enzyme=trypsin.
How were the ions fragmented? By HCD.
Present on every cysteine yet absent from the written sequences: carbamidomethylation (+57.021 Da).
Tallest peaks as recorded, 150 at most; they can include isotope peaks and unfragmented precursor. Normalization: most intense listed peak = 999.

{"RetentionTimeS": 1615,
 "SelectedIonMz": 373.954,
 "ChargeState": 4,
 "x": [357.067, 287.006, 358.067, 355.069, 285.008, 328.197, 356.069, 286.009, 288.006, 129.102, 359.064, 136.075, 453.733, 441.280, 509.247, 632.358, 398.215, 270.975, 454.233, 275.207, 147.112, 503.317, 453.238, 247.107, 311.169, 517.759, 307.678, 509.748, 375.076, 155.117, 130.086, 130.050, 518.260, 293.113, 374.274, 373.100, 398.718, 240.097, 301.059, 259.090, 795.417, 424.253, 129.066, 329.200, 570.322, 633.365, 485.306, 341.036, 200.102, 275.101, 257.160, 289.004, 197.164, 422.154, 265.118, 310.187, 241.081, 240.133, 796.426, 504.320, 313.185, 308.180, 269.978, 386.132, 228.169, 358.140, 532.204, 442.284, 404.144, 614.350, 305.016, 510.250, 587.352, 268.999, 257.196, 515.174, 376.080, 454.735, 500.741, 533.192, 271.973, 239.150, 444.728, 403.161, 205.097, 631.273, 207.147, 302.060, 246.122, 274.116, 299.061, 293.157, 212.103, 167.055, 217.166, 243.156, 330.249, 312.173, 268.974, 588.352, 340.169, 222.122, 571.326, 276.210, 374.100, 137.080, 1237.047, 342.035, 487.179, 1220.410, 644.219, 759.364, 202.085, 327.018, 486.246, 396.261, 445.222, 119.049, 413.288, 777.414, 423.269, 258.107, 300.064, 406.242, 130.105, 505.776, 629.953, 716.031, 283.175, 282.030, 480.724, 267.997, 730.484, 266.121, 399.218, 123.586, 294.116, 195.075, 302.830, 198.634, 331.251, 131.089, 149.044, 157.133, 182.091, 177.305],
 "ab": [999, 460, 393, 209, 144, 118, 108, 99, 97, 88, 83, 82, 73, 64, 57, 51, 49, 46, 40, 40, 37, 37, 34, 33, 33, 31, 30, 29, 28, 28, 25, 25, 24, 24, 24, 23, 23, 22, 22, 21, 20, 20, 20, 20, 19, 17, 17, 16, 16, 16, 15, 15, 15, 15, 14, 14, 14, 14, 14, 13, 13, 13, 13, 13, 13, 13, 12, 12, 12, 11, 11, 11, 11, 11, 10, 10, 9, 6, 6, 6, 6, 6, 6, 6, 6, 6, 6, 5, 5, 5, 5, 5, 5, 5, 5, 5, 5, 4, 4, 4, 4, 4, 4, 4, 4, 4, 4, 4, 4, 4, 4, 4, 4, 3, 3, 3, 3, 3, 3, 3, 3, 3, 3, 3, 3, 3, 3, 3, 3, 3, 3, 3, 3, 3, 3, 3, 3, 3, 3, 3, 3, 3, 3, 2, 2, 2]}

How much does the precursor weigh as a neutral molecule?
1491.787 Da. Working: subtract the proton mass 1.00728 from the m/z, then multiply by 4.

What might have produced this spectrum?
KQALEQYEEVKK [0.99]

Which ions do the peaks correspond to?
  147.112 y1
  275.207 y2
  503.317 y4
  632.358 y5
  795.417 y6
  398.215 y6 2+
  257.160 b2
  328.197 b3
  441.280 b4
  570.322 b5
  129.102 y1-H2O
  130.086 y1-NH3
  257.196 y2-H2O
  485.306 y4-H2O
  243.156 y4-H2O 2+
  614.350 y5-H2O
  307.678 y5-H2O 2+
  777.414 y6-H2O
  453.238 y7-H2O 2+
  453.733 y7-NH3 2+
  517.759 y8-H2O 2+
  239.150 b2-H2O
  240.133 b2-NH3
  310.187 b3-H2O
  311.169 b3-NH3
  423.269 b4-H2O
  424.253 b4-NH3
  413.288 a4
  313.185 int QAL
  404.144 int YEE-H2O
  422.154 int YEE
  136.075 imm Y
  130.105 y1-H2O isotope
  131.089 y1-NH3 isotope
  137.080 imm Y isotope
  276.210 y2 isotope
  308.180 y5-H2O 2+ isotope
  312.173 b3-NH3 isotope
  329.200 b3 isotope
  398.718 y6 2+ isotope
  399.218 y6 2+ 2nd isotope
  442.284 b4 isotope
  454.233 y7-NH3 2+ isotope
  454.735 y7-NH3 2+ 2nd isotope
  504.320 y4 isotope
  518.260 y8-H2O 2+ isotope
  571.326 b5 isotope
  633.365 y5 isotope
  796.426 y6 isotope

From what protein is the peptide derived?
Switch-associated protein 70 (SWAP70, Q9UH65), residues 511 to 522.

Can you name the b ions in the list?
b2, b3, b4 and b5.

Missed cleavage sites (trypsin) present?
Missed cleavage count: 2; located after K1 and K11.

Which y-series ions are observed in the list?
y1, y2, y4, y5 and y6.